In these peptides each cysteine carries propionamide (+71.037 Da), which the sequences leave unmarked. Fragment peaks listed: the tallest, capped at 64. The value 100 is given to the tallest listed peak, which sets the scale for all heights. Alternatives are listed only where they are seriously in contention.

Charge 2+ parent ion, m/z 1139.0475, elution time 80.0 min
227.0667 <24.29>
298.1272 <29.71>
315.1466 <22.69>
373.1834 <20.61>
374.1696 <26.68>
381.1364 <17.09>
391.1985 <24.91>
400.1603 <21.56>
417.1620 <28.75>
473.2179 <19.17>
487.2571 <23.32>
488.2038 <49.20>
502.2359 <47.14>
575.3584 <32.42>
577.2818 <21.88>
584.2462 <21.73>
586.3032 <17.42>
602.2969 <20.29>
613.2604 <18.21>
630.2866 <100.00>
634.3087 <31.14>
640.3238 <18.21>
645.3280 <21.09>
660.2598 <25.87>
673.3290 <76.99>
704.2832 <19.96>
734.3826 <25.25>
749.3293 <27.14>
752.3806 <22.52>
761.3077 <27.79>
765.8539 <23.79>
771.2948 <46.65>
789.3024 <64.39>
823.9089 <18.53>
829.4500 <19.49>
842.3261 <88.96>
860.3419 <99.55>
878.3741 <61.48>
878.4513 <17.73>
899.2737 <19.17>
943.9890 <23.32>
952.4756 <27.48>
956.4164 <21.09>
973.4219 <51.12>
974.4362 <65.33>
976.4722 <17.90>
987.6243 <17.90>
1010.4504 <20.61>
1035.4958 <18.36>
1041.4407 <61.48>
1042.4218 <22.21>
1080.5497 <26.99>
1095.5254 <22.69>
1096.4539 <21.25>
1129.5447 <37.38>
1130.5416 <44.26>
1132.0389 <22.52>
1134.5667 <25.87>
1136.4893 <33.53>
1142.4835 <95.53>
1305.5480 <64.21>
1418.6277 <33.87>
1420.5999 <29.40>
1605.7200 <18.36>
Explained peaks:
y3 +PM[+15.9949]K	391.20
y6 +ELT	734.38
y9 +DSV	1035.50
y10 +V	1134.57
y17²⁺	952.48
b3 +[-17.0265]-QYV	374.17
b4 +Q	502.24
b5 +Q	630.29
y11-H2O²⁺	602.30
b5-NH3	613.26
precursor-NH3²⁺	1130.54
Sequences that fit:
  [-17.0265]-QYVQQPTDLSVDSVELTPM[+15.9949]K [90%]
Mods: cyclisation to pyroglutamate on the N-terminus and oxidation on M19 | Chemical formula: C99H157N23O36S | Monoisotopic mass: 2276.0882 Da | Mass error: -3.4 ppm | Intensity explained: 17% | Cleavages seen: 7 of 19 | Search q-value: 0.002 | Source protein: Hyccin 2 (HYCC2, Q8IXS8) | Residues: 407-426 | Observed mass: 2276.080 Da
Likely co-fragmented peptide: EESAADWALYTYEDGSDDLK, 2+, precursor 1139.48. Ions: b4 417.16, y5 577.28, y7 749.33, b7 789.30, b8 860.34, y8 878.37, b9 973.42, y9 1041.44, b10 1136.49, y10 1142.48, y11 1305.55, y12 1418.63

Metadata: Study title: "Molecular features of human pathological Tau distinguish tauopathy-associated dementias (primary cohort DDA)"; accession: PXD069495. The sample derives from Homo sapiens. Sample details: material: cerebral cortex; clinical group: chronic traumatic encephalopathy; extract: sarkosyl-insoluble fraction. The protein sample was treated with trypsin for digestion. Recorded on timsTOF Pro.